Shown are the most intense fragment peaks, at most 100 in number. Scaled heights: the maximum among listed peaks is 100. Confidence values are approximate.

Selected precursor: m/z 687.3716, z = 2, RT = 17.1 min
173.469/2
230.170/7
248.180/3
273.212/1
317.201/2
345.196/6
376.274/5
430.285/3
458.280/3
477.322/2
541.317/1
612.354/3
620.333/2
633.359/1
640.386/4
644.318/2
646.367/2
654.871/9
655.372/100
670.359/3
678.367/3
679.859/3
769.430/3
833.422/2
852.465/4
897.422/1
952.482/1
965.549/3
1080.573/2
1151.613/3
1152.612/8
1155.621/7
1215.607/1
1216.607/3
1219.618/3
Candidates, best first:
1. (+229.16)-DLM(+15.99)EYTK(+229.16) 90%
Calculated mass: 1372.7314 Da
Share of listed intensity explained: 73%
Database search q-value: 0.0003
Source protein: Adenylyl cyclase-associated protein (CTHT_0034130, G0S645)
Residues: 235-241
Organism: Chaetomium thermophilum
Order not shown by the fragments: none
Interpreted peaks: 230.17 whole tag, 317.20 a(1), 345.20 b(1), 376.27 y(1), 430.29 a(2), 458.28 b(2), 477.32 y(2), 541.32 b(3)-CH4SO, 640.39 y(3), 655.37 p-CH4SO++, 670.36 b(4)-CH4SO, 678.37 p-H2O++, 769.43 y(4), 833.42 b(5)-CH4SO, 852.47 y(5)-CH4SO, 897.42 b(5), 965.55 y(6)-CH4SO

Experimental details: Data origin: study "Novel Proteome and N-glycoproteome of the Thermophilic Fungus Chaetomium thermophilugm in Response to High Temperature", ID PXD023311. Organism: Thermochaetoides thermophila. Conditions of this sample: strain: CGMCC 3.17990; material: mycelium; medium: CCM medium; time: 3 days growth; temperature: 30, 50 and 55 °C mixed in one TMT set; fraction: 12. Protein digestion was performed with trypsin. The measurements used Q Exactive Plus as the mass spectrometer and HCD for fragmentation.